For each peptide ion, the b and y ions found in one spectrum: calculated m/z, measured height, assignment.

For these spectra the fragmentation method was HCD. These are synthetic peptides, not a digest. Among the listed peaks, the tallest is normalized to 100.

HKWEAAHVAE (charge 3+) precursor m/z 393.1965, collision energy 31
(148.060, 95) [y1]  (219.098, 33) [y2]  (266.161, 14) [b2]  (430.712, 100) [b7++]
(452.240, 7) [b3]  (455.225, 6) [y4]  (480.246, 11) [b8++]  (526.262, 6) [y5]
(597.299, 4) [y6]  (723.357, 20) [b6]  (860.416, 10) [b7]

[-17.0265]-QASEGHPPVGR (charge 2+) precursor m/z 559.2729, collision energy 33
(175.119, 3) [y1]  (232.140, 3) [y2]  (263.161, 3) [y5++]  (270.108, 1) [b3]
(331.209, 1) [y3]  (331.690, 5) [y6++]  (360.201, 2) [y7++]  (428.262, 13) [y4]
(468.238, 2) [y9++]  (525.314, 100) [y5]  (593.231, 24) [b6]  (662.373, 3) [y6]
(690.284, 2) [b7]  (719.395, 4) [y7]  (886.405, 1) [b9]

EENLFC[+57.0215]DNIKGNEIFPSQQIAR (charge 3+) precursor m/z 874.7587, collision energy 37
(175.119, 12) [y1]  (246.156, 5) [y2]  (259.092, 13) [b2]  (359.240, 4) [y3]
(373.135, 21) [b3]  (400.225, 11) [y7++]  (473.759, 2) [y8++]  (486.219, 5) [b4]
(487.299, 6) [y4]  (615.357, 6) [y5]  (702.389, 19) [y6]  (744.402, 6) [y13++]
(799.442, 100) [y7]  (946.510, 45) [y8]  (995.494, 1) [y17++]  (1059.595, 13) [y9]
(1069.028, 2) [y18++]  (1188.637, 6) [y10]  (1302.680, 5) [y11]  (1359.702, 22) [y12]
(1487.797, 9) [y13]

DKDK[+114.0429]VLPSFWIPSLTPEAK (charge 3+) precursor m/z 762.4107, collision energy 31
(147.113, 3) [y1]  (218.150, 4) [y2]  (244.129, 1) [b2]  (421.735, 30) [y8++]
(444.245, 20) [y4]  (478.277, 3) [y9++]  (545.293, 5) [y5]  (572.803, 6) [b9++]
(601.294, 2) [b4]  (658.377, 4) [y6]  (665.843, 23) [b10++]  (700.362, 7) [b5]
(722.385, 8) [b11++]  (745.409, 10) [y7]  (793.435, 1) [y14++]  (813.446, 20) [b6]
(814.428, 4) [b13++]  (842.462, 100) [y8]  (955.546, 8) [y9]  (997.531, 2) [b8]
(1021.552, 3) [y17++]  (1141.625, 3) [y10]  (1144.600, 15) [b9]  (1330.679, 9) [b10]
(1443.763, 6) [b11]

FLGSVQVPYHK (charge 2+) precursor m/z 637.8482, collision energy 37
(147.113, 17) [y1]  (261.160, 27) [b2]  (284.172, 32) [y2]  (318.181, 11) [b3]
(447.235, 6) [y3]  (544.288, 100) [y4]  (643.356, 14) [y5]  (771.415, 9) [y6]
(870.483, 6) [y7]  (1014.537, 24) [y9]  (1127.621, 5) [y10]

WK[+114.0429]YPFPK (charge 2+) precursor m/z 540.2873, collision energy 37
(147.113, 28) [y1]  (244.166, 100) [y2]  (391.234, 15) [y3]  (429.224, 10) [b2]
(488.287, 35) [y4]  (592.288, 22) [b3]  (651.350, 34) [y5]  (836.409, 5) [b5]
(893.488, 13) [y6]

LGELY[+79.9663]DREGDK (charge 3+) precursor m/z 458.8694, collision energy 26
(147.113, 5) [y1]  (171.113, 6) [b2]  (300.155, 3) [b3]  (319.161, 1) [y3]
(360.170, 2) [y6++]  (481.684, 8) [y7++]  (538.226, 20) [y8++]  (602.748, 10) [y9++]
(604.305, 2) [y5]  (631.258, 100) [y10++]  (719.332, 23) [y6]  (962.362, 4) [y7]
(1075.446, 2) [y8]

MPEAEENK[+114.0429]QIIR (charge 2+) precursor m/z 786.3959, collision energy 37
(175.119, 73) [y1]  (288.203, 22) [y2]  (358.143, 35) [b3]  (401.287, 17) [y3]
(529.346, 22) [y4]  (720.876, 17) [y11++]  (771.484, 25) [y5]  (885.526, 48) [y6]
(1014.569, 66) [y7]  (1143.612, 64) [y8]  (1214.649, 100) [y9]  (1343.691, 56) [y10]
(1440.744, 24) [y11]